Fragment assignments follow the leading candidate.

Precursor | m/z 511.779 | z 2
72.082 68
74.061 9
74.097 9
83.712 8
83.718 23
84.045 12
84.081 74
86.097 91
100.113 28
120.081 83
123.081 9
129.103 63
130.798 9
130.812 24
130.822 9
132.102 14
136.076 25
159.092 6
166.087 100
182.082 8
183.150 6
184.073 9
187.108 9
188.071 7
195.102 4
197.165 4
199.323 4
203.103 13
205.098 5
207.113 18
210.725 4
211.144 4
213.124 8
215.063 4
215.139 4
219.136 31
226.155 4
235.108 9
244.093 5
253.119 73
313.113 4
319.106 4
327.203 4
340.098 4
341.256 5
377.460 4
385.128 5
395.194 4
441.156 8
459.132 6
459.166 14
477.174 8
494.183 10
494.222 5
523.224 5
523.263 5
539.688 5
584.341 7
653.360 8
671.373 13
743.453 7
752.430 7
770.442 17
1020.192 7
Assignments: 72.08 = immonium V; 84.05 = immonium E-H2O; 84.08 = immonium K-NH3; 86.10 = immonium L/I; 120.08 = immonium F; 166.09 = y1; 187.11 = internal-SV; 211.14 = b2-NH3; 235.11 = y2-H2O; 244.09 = internal-NE; 253.12 = y2; 327.20 = internal-VLN; 341.26 = b3; 584.34 = b5; 653.36 = b6-H2O; 671.37 = b6; 752.43 = b7-H2O; 770.44 = b7
Proposed sequence: KVLNESVSF (0.99)
PTMs: none
Theoretical neutral mass: 1021.5444 Da
Matched intensity: 55%
Bond coverage: 5 of 8
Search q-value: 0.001
Precursor neutral mass: 1021.543 Da

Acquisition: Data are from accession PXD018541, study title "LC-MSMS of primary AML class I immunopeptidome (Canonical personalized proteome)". The biological material was derived from Homo sapiens. Conditions of this sample: material: leukemic blasts; clinical group: acute myeloid leukemia; extract: MHC class I peptides. The analysis was done without digesting the sample with a protease. The mass spectrometer used for acquisition was Q Exactive HF.